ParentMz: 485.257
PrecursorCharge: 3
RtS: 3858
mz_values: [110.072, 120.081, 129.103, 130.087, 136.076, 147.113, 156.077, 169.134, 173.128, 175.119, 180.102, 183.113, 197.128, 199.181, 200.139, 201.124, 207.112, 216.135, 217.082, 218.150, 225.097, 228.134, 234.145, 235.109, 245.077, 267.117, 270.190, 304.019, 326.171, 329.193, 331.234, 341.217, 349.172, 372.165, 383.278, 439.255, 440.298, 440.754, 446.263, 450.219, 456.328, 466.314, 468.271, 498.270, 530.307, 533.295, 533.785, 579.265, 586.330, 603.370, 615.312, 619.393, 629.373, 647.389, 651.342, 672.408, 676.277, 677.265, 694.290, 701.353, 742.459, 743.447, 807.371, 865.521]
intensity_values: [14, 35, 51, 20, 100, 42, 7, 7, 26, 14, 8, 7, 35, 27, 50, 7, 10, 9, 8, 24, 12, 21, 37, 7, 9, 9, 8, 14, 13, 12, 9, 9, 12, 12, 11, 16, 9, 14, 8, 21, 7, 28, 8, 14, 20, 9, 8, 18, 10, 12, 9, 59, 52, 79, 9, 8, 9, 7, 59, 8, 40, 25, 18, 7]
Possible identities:
- RLITYLN[Deamidated]ETDSK [99%]
Modifications: deamidation on N7
Elemental formula: C63H104N16O23
Explained intensity: 56%
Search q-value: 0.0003
Source protein: Ferritin (ftnA, A0AAI8QI55)
Location: 56-67
Fragment assignments: 129.10 is y1-H2O, 130.09 is y1-NH3, 136.08 is imm. Y, 147.11 is y1, 216.14 is y2-H2O, 217.08 is int. TD, 234.15 is y2, 245.08 is int. N[Deamidated]E, 270.19 is b2, 349.17 is y3, 383.28 is b3, 450.22 is y4, 466.31 is b4-H2O, 579.27 is y5, 619.39 is a5, 629.37 is b5-H2O, 647.39 is b5, 676.28 is y6-H2O, 677.27 is y6-NH3, 694.29 is y6, 742.46 is b6-H2O, 743.45 is b6-NH3, 807.37 is y7

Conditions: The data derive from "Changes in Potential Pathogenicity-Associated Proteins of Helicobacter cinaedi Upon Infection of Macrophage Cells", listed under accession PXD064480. Taxon: Helicobacter cinaedi CCUG 18818 = ATCC BAA-847. The sample: strain: ATCC BAA-847. Digest: trypsin. Acquired on Q Exactive HF.